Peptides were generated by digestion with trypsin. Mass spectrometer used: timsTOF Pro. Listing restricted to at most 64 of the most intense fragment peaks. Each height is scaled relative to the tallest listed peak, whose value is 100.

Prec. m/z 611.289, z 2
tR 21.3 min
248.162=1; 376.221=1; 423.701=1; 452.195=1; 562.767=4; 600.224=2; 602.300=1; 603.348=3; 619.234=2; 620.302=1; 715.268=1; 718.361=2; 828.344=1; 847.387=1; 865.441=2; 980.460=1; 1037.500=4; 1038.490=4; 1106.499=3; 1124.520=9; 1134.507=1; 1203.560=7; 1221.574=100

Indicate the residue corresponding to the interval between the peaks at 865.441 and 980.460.
The residue mass of aspartate (D) is 115.027, which matches the gap of 115.019.

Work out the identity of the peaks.
y2 +TK 248.162, y4 +GA 376.221, y6 +NL 603.348, y7 +D 718.361, y8 +F 865.441, y9 +D 980.460, y10 +G 1037.500, y11 +S 1124.520, y11^2 562.767, b6 619.234, y11-H2O 1106.499, b7-H2O 715.268, b8-H2O 828.344, parent 1221.574

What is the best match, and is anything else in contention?
1. PSGDFDNLGATK (99%)